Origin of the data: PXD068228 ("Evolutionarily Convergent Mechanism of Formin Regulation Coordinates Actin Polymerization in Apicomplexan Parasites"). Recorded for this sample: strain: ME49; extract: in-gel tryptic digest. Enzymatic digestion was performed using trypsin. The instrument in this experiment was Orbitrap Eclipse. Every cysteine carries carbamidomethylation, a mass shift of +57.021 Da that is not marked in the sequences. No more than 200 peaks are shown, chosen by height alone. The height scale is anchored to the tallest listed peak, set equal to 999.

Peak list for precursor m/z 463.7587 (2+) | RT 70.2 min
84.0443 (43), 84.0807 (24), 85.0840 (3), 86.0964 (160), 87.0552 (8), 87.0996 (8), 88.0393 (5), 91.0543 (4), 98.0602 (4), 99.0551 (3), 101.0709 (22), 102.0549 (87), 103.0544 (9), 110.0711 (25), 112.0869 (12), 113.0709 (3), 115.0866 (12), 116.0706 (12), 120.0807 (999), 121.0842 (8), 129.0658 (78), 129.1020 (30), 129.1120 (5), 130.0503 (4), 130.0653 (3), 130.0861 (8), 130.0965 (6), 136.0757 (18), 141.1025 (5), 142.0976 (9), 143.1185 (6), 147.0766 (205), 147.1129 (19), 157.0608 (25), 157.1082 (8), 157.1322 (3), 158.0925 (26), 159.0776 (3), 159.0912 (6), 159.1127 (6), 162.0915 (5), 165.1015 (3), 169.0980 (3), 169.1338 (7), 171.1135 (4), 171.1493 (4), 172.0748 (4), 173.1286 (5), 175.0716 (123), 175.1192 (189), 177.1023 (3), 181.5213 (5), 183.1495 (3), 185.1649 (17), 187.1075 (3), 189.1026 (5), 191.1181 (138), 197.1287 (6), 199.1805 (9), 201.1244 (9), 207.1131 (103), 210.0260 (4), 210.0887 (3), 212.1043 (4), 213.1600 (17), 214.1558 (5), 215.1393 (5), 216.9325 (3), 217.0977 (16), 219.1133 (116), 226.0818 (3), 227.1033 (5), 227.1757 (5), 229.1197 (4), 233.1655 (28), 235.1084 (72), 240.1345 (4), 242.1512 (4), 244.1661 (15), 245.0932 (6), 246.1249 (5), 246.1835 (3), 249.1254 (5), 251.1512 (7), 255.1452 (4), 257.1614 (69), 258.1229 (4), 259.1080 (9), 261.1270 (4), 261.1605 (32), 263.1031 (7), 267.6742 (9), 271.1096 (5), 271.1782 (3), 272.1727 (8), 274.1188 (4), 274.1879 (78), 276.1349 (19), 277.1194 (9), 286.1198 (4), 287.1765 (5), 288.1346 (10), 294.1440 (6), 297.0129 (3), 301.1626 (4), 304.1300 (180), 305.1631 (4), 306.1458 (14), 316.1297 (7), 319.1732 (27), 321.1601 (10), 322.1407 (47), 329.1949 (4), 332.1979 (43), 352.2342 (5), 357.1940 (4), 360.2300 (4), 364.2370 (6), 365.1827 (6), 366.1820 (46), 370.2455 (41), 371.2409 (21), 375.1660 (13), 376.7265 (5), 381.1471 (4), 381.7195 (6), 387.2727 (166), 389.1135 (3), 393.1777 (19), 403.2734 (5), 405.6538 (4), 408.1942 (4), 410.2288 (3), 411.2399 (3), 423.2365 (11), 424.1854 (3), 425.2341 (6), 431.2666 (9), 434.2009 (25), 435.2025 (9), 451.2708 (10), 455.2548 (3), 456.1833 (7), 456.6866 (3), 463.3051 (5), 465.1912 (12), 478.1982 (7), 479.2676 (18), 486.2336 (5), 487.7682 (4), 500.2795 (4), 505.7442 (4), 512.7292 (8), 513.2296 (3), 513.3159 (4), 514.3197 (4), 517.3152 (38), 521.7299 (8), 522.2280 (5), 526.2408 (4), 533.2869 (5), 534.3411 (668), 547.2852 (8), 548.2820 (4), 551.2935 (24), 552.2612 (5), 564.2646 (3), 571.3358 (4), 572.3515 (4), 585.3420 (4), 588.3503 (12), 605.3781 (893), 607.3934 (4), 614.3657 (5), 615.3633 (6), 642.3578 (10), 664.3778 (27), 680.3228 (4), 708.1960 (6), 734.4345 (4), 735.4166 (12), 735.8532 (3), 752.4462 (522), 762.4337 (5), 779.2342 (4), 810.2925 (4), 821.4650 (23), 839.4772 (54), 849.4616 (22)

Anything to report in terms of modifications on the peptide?
No modification to report.

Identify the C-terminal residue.
R = arginine.

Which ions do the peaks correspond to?
175.1192 y1; 274.1879 y2; 387.2727 y3; 534.3411 y4; 267.6742 y4(2+); 605.3781 y5; 752.4462 y6; 376.7265 y6(2+); 839.4772 y7; 175.0716 b2; 322.1407 b3; 393.1777 b4; 157.1082 y1-18; 158.0925 y1-17; 257.1614 y2-17; 370.2455 y3-17; 517.3152 y4-17; 588.3503 y5-17; 735.4166 y6-17; 821.4650 y7-18; 411.2399 y7-18(2+); 157.0608 b2-18; 304.1300 b3-18; 375.1660 b4-18; 147.0766 a2; 294.1440 a3; 365.1827 a4; 185.1649 internal LV-28; 191.1181 internal FA-28; 207.1131 internal SF-28; 213.1600 internal LV; 217.0977 internal SF-18; 219.1133 internal FA; 233.1655 internal FL-28; 235.1084 internal SF; 261.1605 internal FL; 288.1346 internal SFA-18; 306.1458 internal SFA; 332.1979 internal AFL; 360.2300 internal FLV; 366.1820 internal FAF; 431.2666 internal AFLV; 479.2676 internal FAFL; 86.0964 imm(L/I); 112.0869 imm(R-17); 120.0807 imm(F); 129.1120 imm(R); 87.0996 imm(L/I) 13C; 121.0842 imm(F) 13C

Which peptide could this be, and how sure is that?
SSFAFLVR
Chance of being right: 99%

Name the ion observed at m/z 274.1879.
Assignment for m/z 274.1879: y2, i.e. the last 2 residues (VR), charge 1+.

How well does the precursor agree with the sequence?
With a calculated m/z of 463.7584, the error comes to +0.7 ppm.